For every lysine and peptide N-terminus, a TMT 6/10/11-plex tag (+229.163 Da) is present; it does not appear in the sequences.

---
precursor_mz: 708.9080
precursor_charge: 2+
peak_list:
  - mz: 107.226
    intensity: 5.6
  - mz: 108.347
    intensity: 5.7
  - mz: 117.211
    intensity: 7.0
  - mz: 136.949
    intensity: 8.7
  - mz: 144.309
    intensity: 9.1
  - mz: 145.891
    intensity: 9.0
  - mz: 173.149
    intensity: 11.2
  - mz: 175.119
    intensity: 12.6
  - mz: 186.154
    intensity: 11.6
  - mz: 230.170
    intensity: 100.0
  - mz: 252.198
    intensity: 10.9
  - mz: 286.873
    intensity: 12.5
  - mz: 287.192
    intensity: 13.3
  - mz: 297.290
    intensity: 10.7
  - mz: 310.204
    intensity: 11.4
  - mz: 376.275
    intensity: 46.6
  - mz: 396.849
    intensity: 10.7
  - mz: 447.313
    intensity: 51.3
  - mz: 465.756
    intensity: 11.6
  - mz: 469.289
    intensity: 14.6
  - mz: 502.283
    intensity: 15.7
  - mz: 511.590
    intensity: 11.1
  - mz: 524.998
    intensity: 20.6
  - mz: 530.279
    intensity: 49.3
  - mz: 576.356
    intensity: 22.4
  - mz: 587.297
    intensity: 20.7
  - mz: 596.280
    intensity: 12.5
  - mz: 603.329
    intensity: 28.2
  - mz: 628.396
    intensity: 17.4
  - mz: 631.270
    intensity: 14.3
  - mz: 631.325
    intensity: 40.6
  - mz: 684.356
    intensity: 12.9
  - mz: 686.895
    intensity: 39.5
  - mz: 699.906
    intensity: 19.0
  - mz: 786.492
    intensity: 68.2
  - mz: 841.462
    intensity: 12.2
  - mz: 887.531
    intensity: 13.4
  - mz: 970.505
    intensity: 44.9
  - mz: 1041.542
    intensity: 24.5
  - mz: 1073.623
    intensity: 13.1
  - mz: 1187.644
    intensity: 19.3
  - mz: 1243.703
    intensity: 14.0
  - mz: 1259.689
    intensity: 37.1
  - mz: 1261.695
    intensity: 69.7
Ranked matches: {"GGGETPLEAK": 0.99}
PTMs: only the fixed ones
Share of listed intensity explained: 53%
Measured neutral mass: 1415.801 Da
Stretches of unproven order: G2-E4, P6-L7
Matched peaks: 376.275 y1; 447.313 y2; 576.356 y3; 786.492 y5; 287.192 b1; 530.279 b4; 631.325 b5; 841.462 b7; 970.505 b8; 1041.542 b9; 502.283 a4; 603.329 a5; 699.906 precursor-H2O++; 230.170 whole tag

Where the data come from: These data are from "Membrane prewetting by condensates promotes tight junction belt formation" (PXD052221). Species sampled: Canis lupus familiaris. Sample details: strain: MDCK-II. The proteins had been digested by trypsin. Measurements were performed with Orbitrap Fusion Lumos as the instrument.